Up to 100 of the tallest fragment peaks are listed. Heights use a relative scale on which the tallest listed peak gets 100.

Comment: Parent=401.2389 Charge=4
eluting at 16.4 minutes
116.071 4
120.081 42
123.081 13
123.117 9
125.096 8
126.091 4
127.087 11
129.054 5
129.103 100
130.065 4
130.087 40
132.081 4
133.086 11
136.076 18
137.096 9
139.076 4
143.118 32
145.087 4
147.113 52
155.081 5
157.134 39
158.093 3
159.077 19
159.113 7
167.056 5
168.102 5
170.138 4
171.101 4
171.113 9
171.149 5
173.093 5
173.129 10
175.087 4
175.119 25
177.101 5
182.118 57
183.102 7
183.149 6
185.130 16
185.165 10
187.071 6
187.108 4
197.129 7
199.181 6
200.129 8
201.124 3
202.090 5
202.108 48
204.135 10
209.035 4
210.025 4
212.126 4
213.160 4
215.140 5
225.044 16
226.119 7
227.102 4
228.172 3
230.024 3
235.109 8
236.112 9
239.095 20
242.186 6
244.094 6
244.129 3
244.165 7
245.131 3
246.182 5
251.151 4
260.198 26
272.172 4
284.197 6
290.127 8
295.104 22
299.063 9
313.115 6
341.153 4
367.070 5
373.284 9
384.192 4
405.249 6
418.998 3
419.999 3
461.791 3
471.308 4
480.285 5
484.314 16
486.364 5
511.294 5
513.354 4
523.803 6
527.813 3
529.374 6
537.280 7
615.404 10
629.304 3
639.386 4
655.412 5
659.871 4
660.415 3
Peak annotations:
| m/z | ion |
|---|---|
| 129.103 | y1-H2O |
| 130.087 | y1-NH3 |
| 147.113 | y1 |
| 157.134 | a2 |
| 185.130 | b2 |
| 242.186 | y2-H2O |
| 260.198 | y2 |
| 284.197 | b3 |
| 373.284 | y3 |
| 484.314 | y4-NH3 |
| 655.412 | b6 |
| 659.871 | y11++ |
ID: LAVKDKALM[Oxidation]DQIIK
Confidence in the match: 90%
Runners-up: n/a
Calculated mass: 1600.9222 Da | Intensity explained: 30% | Bond coverage: 6 of 13 | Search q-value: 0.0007 | Neutral mass: 1600.926 Da | Residues the ladder does not order: L1-A2, K4-K6, A7-Q11

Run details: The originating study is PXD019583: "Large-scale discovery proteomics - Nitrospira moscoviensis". The sample under study is from Nitrospira moscoviensis. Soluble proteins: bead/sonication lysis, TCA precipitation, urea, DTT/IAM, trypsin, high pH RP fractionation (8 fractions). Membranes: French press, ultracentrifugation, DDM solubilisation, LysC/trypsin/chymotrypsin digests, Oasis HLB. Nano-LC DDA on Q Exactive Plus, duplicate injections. Sample conditions: strain: M-1; genome: NZ_CP011801.1; material: cells; medium: NOB mineral salts medium with nitrite; setting: membrane bioreactor, steady state; extract: membrane protein fraction (DDM solubilised). The digest was prepared with trypsin.